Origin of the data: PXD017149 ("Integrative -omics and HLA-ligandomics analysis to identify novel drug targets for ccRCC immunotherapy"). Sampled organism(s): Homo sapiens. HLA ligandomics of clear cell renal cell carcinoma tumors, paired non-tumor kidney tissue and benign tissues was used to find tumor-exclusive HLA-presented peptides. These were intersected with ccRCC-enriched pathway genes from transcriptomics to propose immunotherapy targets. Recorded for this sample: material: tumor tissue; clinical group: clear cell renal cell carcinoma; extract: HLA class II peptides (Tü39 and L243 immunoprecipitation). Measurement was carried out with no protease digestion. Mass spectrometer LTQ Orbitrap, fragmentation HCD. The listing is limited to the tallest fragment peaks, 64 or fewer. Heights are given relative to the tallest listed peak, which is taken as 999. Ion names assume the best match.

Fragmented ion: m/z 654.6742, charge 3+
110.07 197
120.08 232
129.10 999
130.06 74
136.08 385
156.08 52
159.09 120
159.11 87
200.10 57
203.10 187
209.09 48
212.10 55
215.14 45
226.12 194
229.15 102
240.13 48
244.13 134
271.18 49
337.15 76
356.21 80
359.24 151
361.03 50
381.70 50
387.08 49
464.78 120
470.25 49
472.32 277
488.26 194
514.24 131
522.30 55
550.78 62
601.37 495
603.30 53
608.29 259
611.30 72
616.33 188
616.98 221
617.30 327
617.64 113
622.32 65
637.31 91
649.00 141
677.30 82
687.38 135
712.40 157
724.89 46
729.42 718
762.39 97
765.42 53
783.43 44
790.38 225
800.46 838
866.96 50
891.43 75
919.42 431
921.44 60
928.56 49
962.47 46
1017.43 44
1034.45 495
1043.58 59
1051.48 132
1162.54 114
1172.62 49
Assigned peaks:
imm(Y) 136.08
internal-AQ 200.10
internal-DK 244.13
y2-NH3 271.18
y6-H2O^2 356.21
y3 359.24
y8^2 464.78
y4 472.32
b4 514.24
y9^2 522.30
y5 601.37
b10-H2O^2 608.29
y15^3 616.33
b10^2 617.30
p-NH3^3 649.00
b5 677.30
y6-NH3 712.40
y12^2 724.89
y6 729.42
a6 762.39
y7-NH3 783.43
b6 790.38
y7 800.46
a7 891.43
b7 919.42
y8 928.56
b8-NH3 1017.43
b8 1034.45
y9 1043.58
b9 1162.54
y10 1172.62
Proposed peptide: DNQRYLEDKAQELARL, high, 99%
Intensity explained: 61%
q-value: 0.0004
Species: Homo sapiens
Observed mass: 1961.001 Da